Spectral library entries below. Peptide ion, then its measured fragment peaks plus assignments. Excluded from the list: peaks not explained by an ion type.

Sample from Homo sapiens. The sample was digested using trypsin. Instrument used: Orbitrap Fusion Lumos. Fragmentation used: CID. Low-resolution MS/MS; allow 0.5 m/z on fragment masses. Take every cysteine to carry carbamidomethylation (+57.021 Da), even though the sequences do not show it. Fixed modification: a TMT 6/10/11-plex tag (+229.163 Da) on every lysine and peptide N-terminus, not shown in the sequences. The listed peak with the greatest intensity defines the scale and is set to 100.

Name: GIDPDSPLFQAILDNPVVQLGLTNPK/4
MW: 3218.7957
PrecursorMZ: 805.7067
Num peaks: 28
376.3 4 y(1)
473.3 60 y(2)
474.3 10 y(2) isotope
515.3 7 b(3)
586.4 14 b(9)^2
587.4 18 y(3)
588.5 4 y(3) isotope
650.5 12 b(10)^2
685.9 90 b(11)^2
688.5 13 y(4)
689.5 7 y(4) isotope
727.3 7 b(5)
742.6 100 b(12)^2
755.2 20 y(12)^2
814.4 8 b(6)
856.6 6 b(14)^2
858.6 9 y(6)
859.7 5 y(6) isotope
869.2 33 y(14)^2
913.6 4 b(15)^2
925.8 26 y(15)^2
961.3 12 y(16)^2
971.6 3 y(7)
1024.7 12 b(8)
1025.6 7 b(8) isotope
1061.3 9 b(18)^2
1099.7 4 y(8)
1171.6 5 b(9)
Estimated confidence: confident, 99%

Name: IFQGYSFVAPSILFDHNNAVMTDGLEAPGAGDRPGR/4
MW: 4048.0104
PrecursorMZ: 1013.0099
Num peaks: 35
477.4 7 y(10)^2
485.3 6 y(4)
618.4 8 b(3)
627.1 23 y(13)^2
675.4 10 b(4)
712.7 10 y(21)^3
799.8 5 y(23)^3
800.5 6 y(16)^2
838.5 10 b(5)
882.4 5 y(9)
907.5 20 b(6)-18
908.5 15 b(6)-18 isotope
925.5 14 b(6)
926.5 9 b(6) isotope
936.9 100 y(27)^3
942.7 8 y(19)^2
960.6 37 y(28)^3
999.7 7 y(20)^2
1054.5 5 b(7)-18
1068.3 38 y(21)^2
1072.5 26 b(7)
1073.6 15 b(7) isotope
1125.8 15 y(22)^2 or y(32)^3
1171.7 23 b(8)
1172.7 17 b(8) isotope
1199.3 34 y(23)^2
1242.7 37 b(9)
1243.7 31 b(9) isotope
1252.6 10 y(13)
1253.6 9 y(13) isotope
1255.9 25 y(24)^2
1356.1 9 y(26)^2
1399.5 15 b(23)^2
1404.6 77 y(27)^2
1440.0 22 y(28)^2
Estimated confidence: confident, 99%